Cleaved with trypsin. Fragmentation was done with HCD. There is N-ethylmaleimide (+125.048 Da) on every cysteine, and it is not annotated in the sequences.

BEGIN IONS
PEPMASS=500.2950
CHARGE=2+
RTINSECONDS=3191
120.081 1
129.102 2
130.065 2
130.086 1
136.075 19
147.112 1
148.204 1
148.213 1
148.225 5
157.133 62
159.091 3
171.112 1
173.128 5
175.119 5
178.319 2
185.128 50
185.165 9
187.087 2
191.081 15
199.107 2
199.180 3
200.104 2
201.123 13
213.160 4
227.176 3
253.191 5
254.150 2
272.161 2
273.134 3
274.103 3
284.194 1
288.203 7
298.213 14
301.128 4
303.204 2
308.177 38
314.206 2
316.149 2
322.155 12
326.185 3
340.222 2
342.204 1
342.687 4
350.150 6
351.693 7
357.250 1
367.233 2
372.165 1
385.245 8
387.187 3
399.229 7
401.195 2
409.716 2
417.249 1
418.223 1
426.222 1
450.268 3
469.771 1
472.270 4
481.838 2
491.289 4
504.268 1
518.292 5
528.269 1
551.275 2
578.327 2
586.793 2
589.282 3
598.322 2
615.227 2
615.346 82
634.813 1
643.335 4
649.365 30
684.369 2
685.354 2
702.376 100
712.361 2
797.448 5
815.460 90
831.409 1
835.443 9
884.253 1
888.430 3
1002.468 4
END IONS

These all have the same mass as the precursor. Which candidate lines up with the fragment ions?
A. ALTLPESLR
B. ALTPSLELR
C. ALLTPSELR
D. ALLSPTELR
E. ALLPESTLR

Answer: D (ALLSPTELR). Number of matched b and y ions: 4 for A, 5 for B, 8 for C, 12 for D and 7 for E.

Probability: 99%
Peak labels: 157.133 a2; 171.112 int. PT-CO; 173.128 int. LS-CO; 175.119 y1; 185.128 b2; 199.107 int. PT; 199.180 int. LL-CO; 201.123 int. LS; 227.176 int. LL; 288.203 y2; 298.213 b3; 308.177 y5++; 314.206 int. LLS; 342.687 y6-H2O++; 351.693 y6++; 357.250 a4; 367.233 b4-H2O; 385.245 b4; 417.249 y3; 491.289 precursor-H2O++; 518.292 y4; 598.322 y5-NH3; 615.346 y5; 684.369 y6-H2O; 685.354 y6-NH3; 702.376 y6; 797.448 y7-H2O; 815.460 y7